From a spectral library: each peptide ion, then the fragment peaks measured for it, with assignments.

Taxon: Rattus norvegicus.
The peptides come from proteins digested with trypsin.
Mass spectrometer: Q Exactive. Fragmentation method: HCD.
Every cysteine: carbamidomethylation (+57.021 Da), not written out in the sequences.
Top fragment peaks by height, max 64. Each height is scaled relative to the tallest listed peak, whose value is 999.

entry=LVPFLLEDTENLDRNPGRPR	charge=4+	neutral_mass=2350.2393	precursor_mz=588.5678
"m/z (Th)","height","ion"
"147.113","94",""
"159.076","69",""
"159.091","48",""
"169.134","71",""
"171.114","49",""
"173.129","99",""
"175.119","103","y1"
"177.102","55",""
"185.165","863","a2"
"186.087","48",""
"187.107","45",""
"197.128","45",""
"199.181","217",""
"201.123","62",""
"212.104","68",""
"212.406","78",""
"213.160","296","b2"
"215.139","105",""
"217.134","999",""
"218.135","63",""
"218.153","58",""
"227.174","166",""
"229.118","70",""
"230.114","105",""
"233.165","271",""
"243.135","61",""
"245.128","846",""
"261.159","152",""
"272.171","68","y2"
"300.815","54",""
"315.204","49",""
"342.204","51",""
"343.199","44",""
"358.211","338","int(PFL)"
"426.748","102","y7 2+"
"471.298","50","int(PFLL)"
"535.525","52","y18 4+"
"535.779","46","y18 4+ 13C"
"556.315","65",""
"557.271","72",""
"594.634","129","y15 3+"
"600.341","49","int(PFLLE)"
"605.842","74",""
"632.326","115","y16 3+"
"632.661","209","y16 3+ 13C"
"634.303","55",""
"663.361","104",""
"680.368","89",""
"681.351","91","y17 3+"
"698.379","55",""
"704.864","49",""
"712.882","130","y12 2+"
"714.043","76",""
"761.874","51","y13-NH3 2+"
"770.377","117","y13 2+"
"825.888","91","y14-H2O 2+"
"834.897","189","y14 2+"
"852.453","77",""
"882.936","66","y15-NH3 2+"
"891.445","166","y15 2+"
"938.973","52","y16-H2O 2+"
"947.986","87","y16 2+"
"948.479","116","y16 2+ 13C"
"1021.542","52",""
Confidence in the match: near certain

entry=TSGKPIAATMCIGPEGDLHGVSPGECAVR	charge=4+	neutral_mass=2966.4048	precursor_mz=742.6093
"m/z (Th)","height","ion"
"143.082","72","int(AA)"
"149.075","114",""
"155.082","81","int(GP)"
"161.093","108","a2"
"175.119","211","y1"
"183.113","69",""
"183.150","128","int(PI-CO)"
"186.124","144","int(GK)"
"189.088","107","b2"
"201.070","89",""
"201.124","87",""
"211.144","79","int(PI)"
"227.103","85","int(PE)"
"246.127","360",""
"282.183","103","int(PIA)"
"284.125","133","int(GPE)"
"292.079","145","int(MC)"
"300.796","123",""
"302.118","129",""
"353.219","72","int(PIAA)"
"374.204","81","b4"
"393.128","95","int(TMC)"
"399.149","177","int(PEGD)"
"405.231","71","b9-H2O 2+"
"414.235","77","b9 2+"
"436.259","64",""
"456.174","84",""
"505.255","199","y4"
"514.265","109",""
"569.256","128",""
"584.342","148","b6"
"639.387","72",""
"649.297","118","int(PEGDLH)"
"655.381","170","b7"
"678.322","73",""
"706.316","280",""
"726.413","484","b8"
"727.432","66",""
"763.337","80",""
"788.371","634","y7"
"805.383","135",""
"809.456","358","b9-H2O"
"819.404","77",""
"827.463","676","b9"
"840.393","488","y16 2+"
"859.901","82","y17-H2O 2+"
"862.402","197",""
"868.901","863","y17 2+"
"875.401","820","y8"
"925.449","311","y18 2+"
"931.439","72",""
"940.498","163","b10-H2O"
"949.439","126",""
"958.502","388","b10"
"974.472","241","y9"
"1005.462","177","y19 2+"
"1027.517","296",""
"1031.494","999","y10"
"1070.991","65","y20 2+"
"1071.476","79",""
"1100.526","100","b11-H2O"
"1118.545","280",""
"1168.553","480","y11"
"1281.636","144","y12"
Confidence in the match: near certain

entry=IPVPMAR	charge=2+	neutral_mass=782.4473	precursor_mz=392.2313
"m/z (Th)","height","ion"
"141.102","18",""
"142.122","43",""
"143.118","17",""
"146.060","27",""
"147.044","17",""
"147.113","82",""
"149.023","33",""
"153.102","19",""
"158.092","50","y1-NH3"
"159.092","21",""
"165.102","17",""
"169.117","19",""
"169.133","584","int(PV-CO)"
"171.113","23",""
"173.071","46",""
"175.119","219","y1"
"181.096","21",""
"183.149","164","a2"
"187.144","33",""
"197.129","258","int(PV)"
"201.105","24",""
"201.124","22",""
"211.144","152","b2"
"212.783","18",""
"226.155","27",""
"229.130","17","y2-NH3"
"232.140","23",""
"233.132","33",""
"233.165","18",""
"234.146","27",""
"235.082","18",""
"237.628","74","y4 2+"
"244.165","137",""
"246.154","17","y2"
"249.159","19",""
"250.119","32",""
"251.151","29",""
"253.093","95",""
"261.126","20",""
"310.214","18","b3"
"318.125","22",""
"322.127","19",""
"331.210","26",""
"335.686","23","y6 2+"
"357.250","19",""
"358.251","22",""
"372.142","29",""
"377.196","29","y3"
"402.245","18",""
"456.234","16",""
"457.224","48","y4-NH3"
"458.307","18",""
"463.230","24",""
"474.249","999","y4"
"482.310","17",""
"495.180","58",""
"517.273","38",""
"557.374","21",""
"572.741","19",""
"573.317","156","y5"
"600.291","23",""
"642.245","151",""
"670.369","278","y6"
"755.330","58",""
Confidence in the match: near certain